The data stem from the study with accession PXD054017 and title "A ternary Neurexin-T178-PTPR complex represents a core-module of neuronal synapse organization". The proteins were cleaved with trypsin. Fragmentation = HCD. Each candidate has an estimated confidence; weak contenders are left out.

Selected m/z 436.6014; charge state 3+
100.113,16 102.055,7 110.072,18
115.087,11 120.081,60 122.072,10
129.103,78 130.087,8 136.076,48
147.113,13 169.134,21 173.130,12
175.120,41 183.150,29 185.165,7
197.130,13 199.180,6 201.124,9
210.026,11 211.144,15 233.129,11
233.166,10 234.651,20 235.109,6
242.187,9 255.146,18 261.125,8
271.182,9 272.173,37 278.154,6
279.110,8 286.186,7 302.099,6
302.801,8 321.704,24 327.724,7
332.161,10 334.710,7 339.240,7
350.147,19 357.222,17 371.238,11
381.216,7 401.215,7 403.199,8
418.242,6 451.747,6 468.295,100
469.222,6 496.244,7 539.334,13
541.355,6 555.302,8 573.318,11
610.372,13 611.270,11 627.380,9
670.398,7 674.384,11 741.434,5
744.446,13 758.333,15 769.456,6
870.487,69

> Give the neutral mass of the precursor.
It comes to 1306.782 Da, via (m/z − 1.00728) × 3.

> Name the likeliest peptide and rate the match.
VPLKPYAAPVPR
Posterior probability: 0.99
Other candidates: none in contention

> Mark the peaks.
{"y1+": 175.120, "y2+": 272.173, "y3+": 371.238, "y4+": 468.295, "y4++": 234.651, "y5+": 539.334, "y6+": 610.372, "y8+": 870.487, "b2+": 197.130, "b7+": 769.456, "y2-NH3+": 255.146, "b4-NH3++": 211.144, "a2+": 169.134, "PY-CO internal": 233.129, "YA internal": 235.109, "LK internal": 242.187, "PY internal": 261.125, "PYA internal": 332.161, "PLK internal": 339.240, "PYAA internal": 403.199, "PLKPYA internal": 670.398, "imm. Y": 136.076}